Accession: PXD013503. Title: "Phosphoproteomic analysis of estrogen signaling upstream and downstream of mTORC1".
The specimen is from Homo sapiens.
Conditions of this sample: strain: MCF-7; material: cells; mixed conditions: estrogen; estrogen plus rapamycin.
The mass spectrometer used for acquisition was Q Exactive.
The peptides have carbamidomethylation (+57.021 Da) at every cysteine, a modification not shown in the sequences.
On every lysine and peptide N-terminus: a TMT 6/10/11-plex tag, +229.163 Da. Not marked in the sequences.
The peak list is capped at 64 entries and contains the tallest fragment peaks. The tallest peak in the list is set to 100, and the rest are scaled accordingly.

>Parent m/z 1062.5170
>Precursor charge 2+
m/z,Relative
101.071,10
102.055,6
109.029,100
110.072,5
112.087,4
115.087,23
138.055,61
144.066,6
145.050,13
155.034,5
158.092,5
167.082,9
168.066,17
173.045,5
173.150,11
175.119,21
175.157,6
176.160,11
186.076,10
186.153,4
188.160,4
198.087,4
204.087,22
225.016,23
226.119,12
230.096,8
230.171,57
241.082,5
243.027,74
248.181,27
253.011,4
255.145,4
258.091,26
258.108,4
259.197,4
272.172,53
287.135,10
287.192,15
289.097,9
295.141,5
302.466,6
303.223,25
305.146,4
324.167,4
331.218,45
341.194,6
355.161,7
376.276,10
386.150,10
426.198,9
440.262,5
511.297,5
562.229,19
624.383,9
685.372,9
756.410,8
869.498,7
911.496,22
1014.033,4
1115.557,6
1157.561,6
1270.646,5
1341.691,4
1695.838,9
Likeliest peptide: TPQEAIMDGTEIAVS[Phospho]PR
Reliability: 99%
Elemental formula: C84[13C]4H148N22[15N]O33PS; Theoretical neutral mass: 2123.0173 Da; Share of listed intensity explained: 37%; Cleavages seen: 7 of 16; Organism: Homo sapiens; Neutral mass: 2123.019 Da
Marked peaks: 101.071 immonium Q | 102.055 immonium E | 112.087 immonium R-NH3 | 158.092 y1-NH3 | 175.119 y1 | 230.171 cleaved tag | 255.145 y2-NH3 | 272.172 y2 | 303.223 a1 | 331.218 b1 | 341.194 y3-H3PO4 | 355.161 PQE internal | 426.198 PQEA internal | 440.262 y4-H3PO4 | 511.297 y5-H3PO4 | 624.383 y6-H3PO4 | 685.372 b4 | 756.410 b5 | 869.498 b6 | 911.496 y9-H3PO4 | 1115.557 b8 | 1157.561 y11-H3PO4 | 1270.646 y12-H3PO4 | 1341.691 y13-H3PO4 | 1695.838 y16-H3PO4